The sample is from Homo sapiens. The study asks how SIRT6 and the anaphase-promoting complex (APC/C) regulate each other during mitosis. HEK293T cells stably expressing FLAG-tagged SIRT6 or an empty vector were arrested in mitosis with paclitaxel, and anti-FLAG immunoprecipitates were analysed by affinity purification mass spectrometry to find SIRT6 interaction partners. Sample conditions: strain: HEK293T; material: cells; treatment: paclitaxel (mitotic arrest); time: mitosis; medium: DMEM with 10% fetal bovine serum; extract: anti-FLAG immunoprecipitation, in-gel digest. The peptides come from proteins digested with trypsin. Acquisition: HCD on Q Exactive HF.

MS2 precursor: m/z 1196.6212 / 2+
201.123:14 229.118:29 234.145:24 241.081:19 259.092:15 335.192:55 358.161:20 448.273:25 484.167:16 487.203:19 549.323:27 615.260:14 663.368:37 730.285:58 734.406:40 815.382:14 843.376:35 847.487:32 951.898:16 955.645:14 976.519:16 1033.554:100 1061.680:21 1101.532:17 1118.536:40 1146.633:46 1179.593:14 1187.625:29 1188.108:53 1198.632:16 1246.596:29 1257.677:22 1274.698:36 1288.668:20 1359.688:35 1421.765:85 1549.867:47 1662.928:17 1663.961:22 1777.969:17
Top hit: VEEEQDLKFQIGELANTLTSK (secure, 99%)
Theoretical neutral mass: 2391.2169 Da | Backbone bonds with an ion: 18 of 20 | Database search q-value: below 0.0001 | Species: Homo sapiens
Peak labels: 234.145: y_2 +SK, 335.192: y_3 +T, 448.273: y_4 +L, 549.323: y_5 +T, 663.368: y_6 +N, 734.406: y_7 +A, 847.487: y_8 +L, 976.519: y_9 +E, 1033.554: y_10 +G, 1146.633: y_11 +I, 1274.698: y_12 +Q, 1421.765: y_13 +F, 1549.867: y_14 +K, 1662.928: y_15 +L, 1777.969: y_16 +D, 229.118: b_2 +VE, 358.161: b_3 +E, 487.203: b_4 +E, 615.260: b_5 +Q, 730.285: b_6 +D, 843.376: b_7 +L, 1118.536: b_9 +KF, 1246.596: b_10 +Q, 1359.688: b_11 +I, 1257.677: y_12-NH3, 201.123: a_2, 815.382: a_7, 1188.108: prec-NH3^2+, 241.081: int(EE-H2O), 259.092: int(EE)